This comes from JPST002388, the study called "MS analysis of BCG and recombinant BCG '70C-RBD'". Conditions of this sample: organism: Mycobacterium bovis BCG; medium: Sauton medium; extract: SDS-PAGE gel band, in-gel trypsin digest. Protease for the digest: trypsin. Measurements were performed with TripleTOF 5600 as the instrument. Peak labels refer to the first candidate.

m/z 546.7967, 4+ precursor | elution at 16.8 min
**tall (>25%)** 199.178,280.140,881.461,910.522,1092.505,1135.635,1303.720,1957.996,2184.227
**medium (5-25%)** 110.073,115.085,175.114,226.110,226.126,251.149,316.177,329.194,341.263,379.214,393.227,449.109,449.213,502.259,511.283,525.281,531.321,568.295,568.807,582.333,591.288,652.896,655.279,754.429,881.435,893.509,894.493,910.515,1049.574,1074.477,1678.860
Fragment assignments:
- 329.194: y3
- 910.522: y8
- 1135.635: y10
- 379.214: y10 3+
- 1303.720: y12
- 1678.860: y15
- 1957.996: y18
- 881.461: b8
- 525.281: b10 2+
- 893.509: y8-NH3
- 511.283: y9-NH3 2+
- 199.178: a2
- 251.149: int HL
- 280.140: int AAH
- 393.227: int IAAH
- 582.333: int PSQLR
- 110.073: immonium H
Candidate: LIAAHLM[Oxidation]DPAPQPSQLRPGR, good, 90%
PTMs: oxidation on M7
Formula: C95H158N30O27S
Theoretical neutral mass: 2183.1633 Da
Bonds covered: 6 of 19
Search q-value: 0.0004
Stretches of unproven order: A3-H5, L6-D8, P9-A10, P11-Q12, P13-R17, P18-R20